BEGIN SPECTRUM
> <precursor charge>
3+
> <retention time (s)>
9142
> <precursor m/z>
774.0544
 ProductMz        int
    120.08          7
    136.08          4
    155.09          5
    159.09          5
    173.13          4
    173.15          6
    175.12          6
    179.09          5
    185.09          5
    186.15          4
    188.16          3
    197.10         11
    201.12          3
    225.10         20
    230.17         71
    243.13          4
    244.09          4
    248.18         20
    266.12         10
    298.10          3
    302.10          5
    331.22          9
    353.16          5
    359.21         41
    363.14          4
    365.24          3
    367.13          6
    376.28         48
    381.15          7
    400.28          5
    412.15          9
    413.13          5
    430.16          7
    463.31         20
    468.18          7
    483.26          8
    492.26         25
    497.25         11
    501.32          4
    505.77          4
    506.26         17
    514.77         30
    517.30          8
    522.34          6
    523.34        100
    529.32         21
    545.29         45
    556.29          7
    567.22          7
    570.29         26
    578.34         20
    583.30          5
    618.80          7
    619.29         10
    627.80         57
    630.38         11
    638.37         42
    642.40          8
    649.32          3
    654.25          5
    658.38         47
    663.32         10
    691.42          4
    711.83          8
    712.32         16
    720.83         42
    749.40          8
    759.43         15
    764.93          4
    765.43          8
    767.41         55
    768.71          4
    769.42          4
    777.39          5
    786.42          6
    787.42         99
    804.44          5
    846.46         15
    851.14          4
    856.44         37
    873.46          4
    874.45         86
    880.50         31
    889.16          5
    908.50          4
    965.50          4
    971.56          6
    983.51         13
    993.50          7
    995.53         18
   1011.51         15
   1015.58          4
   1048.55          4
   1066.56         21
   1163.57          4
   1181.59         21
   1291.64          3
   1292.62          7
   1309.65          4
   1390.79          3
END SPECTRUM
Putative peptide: (tmt)-EWLESHQDADIEDFK(tmt)
Match probability: 99%
Chemical formula: C98[13C]8H156N22[15N]2O34 | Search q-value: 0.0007 | From protein: Endoplasmic reticulum chaperone BiP (HSPA5, P11021) | Species: Homo sapiens
Fragment annotation: 120.08 = F immonium, 159.09 = W immonium, 197.10 = internal SH-CO, 225.10 = internal SH, 230.17 = whole tag, 243.13 = internal LE, 244.09 = internal QD, 266.12 = internal HQ, 302.10 = internal DAD, 331.22 = a1+, 353.16 = internal SHQ, 359.21 = b1+, 376.28 = y1+, 381.15 = internal HQD, 430.16 = internal QDAD, 468.18 = internal SHQD, 497.25 = b6-H2O++, 506.26 = b6++, 517.30 = a2+, 523.34 = y2+, 545.29 = b2+, 570.29 = b7++, 618.80 = b8-H2O++, 619.29 = b8-NH3++, 627.80 = b8++, 630.38 = a3+, 638.37 = y3+, 658.38 = b3+, 663.32 = b9++, 711.83 = b10-H2O++, 712.32 = b10-NH3++, 720.83 = b10++, 749.40 = y4-H2O+, 759.43 = a4+, 767.41 = y4+, 769.42 = b4-H2O+, 787.42 = b4+, 846.46 = a5+, 856.44 = b5-H2O+, 874.45 = b5+, 880.50 = y5+, 983.51 = a6+, 993.50 = b6-H2O+, 995.53 = y6+, 1011.51 = b6+, 1048.55 = y7-H2O+, 1066.56 = y7+, 1163.57 = y8-H2O+, 1181.59 = y8+, 1291.64 = y9-H2O+, 1292.62 = y9-NH3+, 1309.65 = y9+

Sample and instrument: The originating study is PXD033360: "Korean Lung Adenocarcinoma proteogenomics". Species of origin: Homo sapiens. Conditions of this sample: material: lung tissue; clinical group: never-smoker lung adenocarcinoma without EGFR or ALK alteration; extract: tryptic peptides, high-pH reversed-phase fraction, global proteome; fraction: 18. The digesting enzyme was trypsin. These are HCD spectra acquired on Q Exactive.